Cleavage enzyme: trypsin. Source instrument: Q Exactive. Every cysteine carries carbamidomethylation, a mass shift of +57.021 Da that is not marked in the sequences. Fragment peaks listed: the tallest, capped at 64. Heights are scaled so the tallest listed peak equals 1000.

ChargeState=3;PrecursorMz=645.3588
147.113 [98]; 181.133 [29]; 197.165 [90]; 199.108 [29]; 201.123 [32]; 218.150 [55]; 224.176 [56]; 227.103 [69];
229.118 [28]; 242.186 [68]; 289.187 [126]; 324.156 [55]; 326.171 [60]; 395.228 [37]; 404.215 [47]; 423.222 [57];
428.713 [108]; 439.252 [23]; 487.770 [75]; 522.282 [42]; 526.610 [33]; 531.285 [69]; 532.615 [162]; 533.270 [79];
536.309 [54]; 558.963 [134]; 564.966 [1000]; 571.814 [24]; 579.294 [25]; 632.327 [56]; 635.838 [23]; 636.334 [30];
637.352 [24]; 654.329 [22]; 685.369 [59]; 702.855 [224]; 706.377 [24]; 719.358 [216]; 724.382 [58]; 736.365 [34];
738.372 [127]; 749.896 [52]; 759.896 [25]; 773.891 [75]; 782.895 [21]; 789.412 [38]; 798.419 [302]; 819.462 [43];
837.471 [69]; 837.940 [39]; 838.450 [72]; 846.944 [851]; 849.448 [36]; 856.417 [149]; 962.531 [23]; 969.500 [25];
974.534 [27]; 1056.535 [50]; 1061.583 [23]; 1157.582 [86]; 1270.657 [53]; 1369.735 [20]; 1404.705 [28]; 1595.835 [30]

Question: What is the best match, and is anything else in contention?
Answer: KIPPEVLTSLHSVEDAAK 99%

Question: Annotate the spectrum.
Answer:
564.966 y16+++
846.944 y16++
798.419 y15++
719.358 y7
532.615 y15+++
856.417 y8
289.187 y3
428.713 y8++
147.113 y1
1157.582 y11
838.450 y16-H2O++ M+1
227.103 int PE
242.186 b2
326.171 int PEV
685.369 y13++
423.222 int PPEV
632.327 y6
224.176 b2-H2O
324.156 int PPE
218.150 y2
536.309 int PPEVL
1270.657 y12
749.896 y14++
1056.535 y10
404.215 y4
837.940 y16-H2O++
789.412 y15-H2O++
201.123 y2-NH3
636.334 y12++ M+1
1595.835 y15
199.108 int PE-CO
229.118 int EV
579.294 y11++
969.500 y9
637.352 int PPEVLT
635.838 y12++
439.252 int PEVL
1369.735 y13